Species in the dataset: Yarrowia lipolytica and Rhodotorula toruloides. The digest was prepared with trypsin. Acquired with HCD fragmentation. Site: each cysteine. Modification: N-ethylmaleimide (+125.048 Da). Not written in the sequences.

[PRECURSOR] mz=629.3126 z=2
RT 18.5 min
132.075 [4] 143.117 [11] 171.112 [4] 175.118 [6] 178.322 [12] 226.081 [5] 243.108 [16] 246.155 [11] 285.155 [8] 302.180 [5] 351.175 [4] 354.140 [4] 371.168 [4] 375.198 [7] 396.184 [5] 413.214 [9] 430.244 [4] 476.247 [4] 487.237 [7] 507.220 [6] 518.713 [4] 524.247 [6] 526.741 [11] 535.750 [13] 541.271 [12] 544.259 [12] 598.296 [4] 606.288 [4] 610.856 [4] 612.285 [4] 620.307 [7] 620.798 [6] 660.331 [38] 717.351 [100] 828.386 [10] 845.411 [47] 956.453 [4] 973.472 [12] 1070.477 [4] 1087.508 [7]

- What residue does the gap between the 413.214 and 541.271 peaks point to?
  gap=128.057; residue=glutamine (Q); residue mass=128.059

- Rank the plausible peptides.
  GLNQQGPSTEAR [99%]

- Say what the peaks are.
  175.118 y1; 246.155 y2; 375.198 y3; 476.247 y4; 660.331 y6; 717.351 y7; 845.411 y8; 973.472 y9; 487.237 y9++; 1087.508 y10; 544.259 y10++; 171.112 b2; 285.155 b3; 413.214 b4; 541.271 b5; 598.296 b6; 828.386 y8-NH3; 1070.477 y10-NH3; 535.750 y10-NH3++; 396.184 b4-NH3; 524.247 b5-NH3; 143.117 a2; 620.307 precursor-H2O++; 620.798 precursor-NH3++; 243.108 internal NQ; 371.168 internal NQQ

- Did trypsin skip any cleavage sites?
  There are none.

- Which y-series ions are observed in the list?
  y1, y2, y3, y4, y6, y7, y8, y9 and y10.

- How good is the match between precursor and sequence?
  The calculated value is m/z 629.3127, and the resulting error is -0.2 ppm.

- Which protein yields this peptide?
  Vacuolar transporter chaperone complex subunit 4 (AAT19DRAFT_13009, A0A2T0ADB3, Rhodotorula toruloides), residues 667 to 678; the same sequence is also encoded elsewhere (other genes: 1).